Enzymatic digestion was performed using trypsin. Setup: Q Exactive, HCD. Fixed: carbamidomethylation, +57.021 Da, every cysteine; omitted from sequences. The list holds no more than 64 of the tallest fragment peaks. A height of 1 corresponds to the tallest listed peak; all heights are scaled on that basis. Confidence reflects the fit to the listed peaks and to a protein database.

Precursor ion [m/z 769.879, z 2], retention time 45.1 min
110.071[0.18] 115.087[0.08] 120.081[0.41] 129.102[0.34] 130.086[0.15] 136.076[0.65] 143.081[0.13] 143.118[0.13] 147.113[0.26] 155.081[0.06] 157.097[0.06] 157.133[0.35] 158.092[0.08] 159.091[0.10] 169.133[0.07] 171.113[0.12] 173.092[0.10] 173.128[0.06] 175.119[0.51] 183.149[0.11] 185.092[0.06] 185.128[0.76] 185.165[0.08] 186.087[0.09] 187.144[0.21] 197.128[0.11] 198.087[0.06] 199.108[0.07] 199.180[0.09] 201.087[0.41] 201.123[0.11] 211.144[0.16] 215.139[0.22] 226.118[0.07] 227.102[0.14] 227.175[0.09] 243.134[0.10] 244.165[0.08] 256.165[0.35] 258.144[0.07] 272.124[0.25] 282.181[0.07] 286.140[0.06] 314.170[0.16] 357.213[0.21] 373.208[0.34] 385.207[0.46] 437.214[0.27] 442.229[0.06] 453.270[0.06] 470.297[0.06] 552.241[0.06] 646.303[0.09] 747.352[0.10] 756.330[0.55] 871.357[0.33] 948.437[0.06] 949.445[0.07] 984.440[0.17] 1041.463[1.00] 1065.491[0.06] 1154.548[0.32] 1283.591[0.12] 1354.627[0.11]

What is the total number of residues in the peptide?
14 amino acid residues.

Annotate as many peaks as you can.
y(1) +R: 175.119
y(3) +FD: 437.214
y(4) +D: 552.241
y(6) +GF: 756.330
y(7) +D: 871.357
y(8) +L: 984.440
y(9) +G: 1041.463
y(10) +I: 1154.548
y(11) +E: 1283.591
y(12) +A: 1354.627
b(2) +LA: 185.128
b(3) +A: 256.165
b(4) +E: 385.207
y(1)-17: 158.092
a(2): 157.133
a(4): 357.213
int(AA-28): 115.087
int(AA): 143.081
int(IG-28): 143.118
int(IG): 171.113
int(AE-28): 173.092
int(AE): 201.087
int(EI-28): 215.139
int(EI): 243.134
int(AAE): 272.124
int(GLD): 286.140
int(AEI): 314.170
immonium F: 120.081

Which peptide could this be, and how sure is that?
LAAEIGLDGFDFDR, confident, 99%

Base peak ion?
The peak at m/z 1041.463 is the ion y(9), which here means the last 9 residues (GLDGFDFDR), charge 1+.

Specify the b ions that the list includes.
b2, b3 and b4.

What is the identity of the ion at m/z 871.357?
The peak at m/z 871.357 is the ion y(7), which here means the last 7 residues (DGFDFDR), charge 1+.

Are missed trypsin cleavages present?
No site was missed.